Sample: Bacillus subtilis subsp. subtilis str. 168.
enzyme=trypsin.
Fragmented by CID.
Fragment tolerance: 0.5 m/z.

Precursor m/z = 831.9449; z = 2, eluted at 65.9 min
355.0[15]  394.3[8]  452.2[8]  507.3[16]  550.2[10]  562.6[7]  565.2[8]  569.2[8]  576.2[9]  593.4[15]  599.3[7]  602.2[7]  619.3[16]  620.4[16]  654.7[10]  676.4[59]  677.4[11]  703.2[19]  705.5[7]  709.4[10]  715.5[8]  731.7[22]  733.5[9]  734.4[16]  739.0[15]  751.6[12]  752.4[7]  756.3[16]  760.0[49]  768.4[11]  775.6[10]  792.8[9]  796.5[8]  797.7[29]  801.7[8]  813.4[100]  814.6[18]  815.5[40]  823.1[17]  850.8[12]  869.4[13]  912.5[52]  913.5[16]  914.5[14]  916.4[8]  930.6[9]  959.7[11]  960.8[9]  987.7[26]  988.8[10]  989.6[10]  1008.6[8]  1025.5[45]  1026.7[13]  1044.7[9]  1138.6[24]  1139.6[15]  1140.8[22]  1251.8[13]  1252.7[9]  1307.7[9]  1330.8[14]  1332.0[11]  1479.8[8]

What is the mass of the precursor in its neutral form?
A neutral mass of 1661.875 Da follows from (m/z − 1.00728) × 2.

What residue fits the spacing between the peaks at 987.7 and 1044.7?
The two peaks differ by 57.0; this matches glycine (G), residue mass 57.0.

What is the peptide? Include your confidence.
GSGPIILLVHGGGGDADK
Match confidence: 99%

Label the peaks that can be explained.
y_7	619.3
y_8	676.4
y_9	813.4
y_10	912.5
y_11	1025.5
y_12	1138.6
y_13	1251.8
y_15(2+)	731.7
y_16(2+)	760.0
b_8	751.6
b_10	987.7
b_11	1044.7
b_15	1330.8
y_7-NH3	602.2
y_11-NH3	1008.6
b_5-H2O	394.3
b_6-H2O	507.3
b_8-H2O	733.5
b_13-H2O	1140.8
precursor-H2O(2+)	823.1
y_8 13C	677.4
b_8 13C	752.4
y_10 13C	913.5
b_10 13C	988.8
y_12 13C	1139.6
y_13 13C	1252.7
b_15 13C	1332.0

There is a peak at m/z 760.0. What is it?
Peak m/z 760.0 -> y_16(2+): the last 16 residues (GPIILLVHGGGGDADK), charge 2+.

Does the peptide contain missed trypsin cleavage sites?
It has none.